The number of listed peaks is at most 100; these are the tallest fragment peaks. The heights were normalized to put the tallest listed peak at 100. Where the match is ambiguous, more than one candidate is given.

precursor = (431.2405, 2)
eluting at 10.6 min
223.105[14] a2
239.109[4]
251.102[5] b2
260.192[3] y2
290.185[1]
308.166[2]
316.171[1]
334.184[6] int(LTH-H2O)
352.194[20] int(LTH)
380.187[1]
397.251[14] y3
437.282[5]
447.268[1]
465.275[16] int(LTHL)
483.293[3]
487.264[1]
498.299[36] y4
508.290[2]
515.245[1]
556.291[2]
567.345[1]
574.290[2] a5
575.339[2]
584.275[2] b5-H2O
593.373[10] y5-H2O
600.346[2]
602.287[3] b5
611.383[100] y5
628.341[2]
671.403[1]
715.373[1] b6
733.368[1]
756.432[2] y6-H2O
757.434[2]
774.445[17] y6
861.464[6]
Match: SYLTHLK (99%)
Modifications: none
Calculated mass: 860.4756 Da
Explained intensity: 86%
Bond coverage: 6 of 6
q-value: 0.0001
Source protein: Translationally-controlled tumor protein homolog (PDIGIT_LOCUS9633, A0A9W4XQ00)
Organism: Periconia digitata
Observed mass: 860.466 Da
Order taken from the database: none

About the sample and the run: Organism: Periconia digitata. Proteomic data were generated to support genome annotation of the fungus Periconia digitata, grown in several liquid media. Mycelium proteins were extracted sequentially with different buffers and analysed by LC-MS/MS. Sample details: strain: Y3 (CNCM I-4278); material: mycelium. Cleavage enzyme: trypsin. The spectra were recorded on timsTOF Pro.